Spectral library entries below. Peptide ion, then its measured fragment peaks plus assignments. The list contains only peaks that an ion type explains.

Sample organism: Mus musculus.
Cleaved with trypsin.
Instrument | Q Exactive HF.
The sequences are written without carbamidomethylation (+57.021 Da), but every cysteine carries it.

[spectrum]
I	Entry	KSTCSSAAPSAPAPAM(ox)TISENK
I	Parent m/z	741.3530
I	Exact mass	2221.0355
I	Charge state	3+
#M/Z,Relative,ion
129.102,29,y1-H2O
141.102,35,internal AP-CO
147.113,6,y1
167.081,31,internal PS-H2O
169.097,42,internal AP
185.092,6,internal PS
238.118,36,internal APS-H2O
240.134,10,internal AAP
244.128,3,y2-NH3
256.129,12,internal APS
261.155,17,y2
316.132,5,internal PAM(ox)
397.179,5,b8²⁺
417.179,5,internal PAM(ox)T
424.217,4,internal PSAPA
471.746,14,y9-CH4SO²⁺
477.231,20,y4
480.217,21,b10-H2O²⁺
489.219,10,b10²⁺
503.747,100,y9²⁺
515.734,21,b11-H2O²⁺
530.265,3,y10-H2O²⁺
539.264,4,y10²⁺
573.267,4,b12²⁺
578.786,3,y11-H2O²⁺
587.793,54,y11²⁺
590.312,5,y5
599.774,9,b13-H2O²⁺
691.360,6,y6
722.310,19,b7
775.335,5,b8-H2O
793.350,93,b8
838.395,14,y7
909.429,6,y8
942.489,33,y9-CH4SO
959.424,24,b10-H2O
977.434,20,b10
1006.488,81,y9
1020.472,11,a11
1030.461,18,b11-H2O
1048.472,60,b11
1077.536,7,y10
1110.577,13,y11-CH4SO
1174.579,48,y11
1216.554,6,b13
Reliability: 99%

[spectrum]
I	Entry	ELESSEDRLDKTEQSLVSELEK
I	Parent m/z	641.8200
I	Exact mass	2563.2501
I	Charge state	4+
#M/Z,Relative,ion
102.055,67,a1
129.102,23,y1-H2O
130.086,7,y1-NH3
147.113,27,y1
189.087,5,internal ES-CO
199.071,7,internal ES-H2O
215.139,65,a2
217.082,10,internal ES
225.123,33,b2-H2O
243.134,22,b2
258.145,7,y2-H2O
276.155,6,y2
330.165,6,internal LES
354.166,9,b3-H2O
389.239,5,y3
518.280,6,y4
554.257,5,b14³⁺
605.314,44,y5
630.667,8,y16³⁺
673.674,8,y17³⁺
702.690,31,y18³⁺
704.381,52,y6
731.701,100,y19³⁺
774.716,54,y20³⁺
812.406,6,y21³⁺
817.463,8,y7
904.498,7,y8
Reliability: 99%

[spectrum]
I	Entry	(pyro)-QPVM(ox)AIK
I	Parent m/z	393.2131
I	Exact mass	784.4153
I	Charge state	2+
#M/Z,Relative,ion
129.102,76,y1-H2O
130.086,84,y1-NH3
147.113,100,y1
181.097,25,a2
209.092,19,b2
260.197,14,y2
280.165,11,a3
331.233,22,y3
414.271,14,y4-CH4SO
455.194,23,b4
478.268,20,y4
513.340,10,y5-CH4SO
577.337,14,y5
Reliability: 99%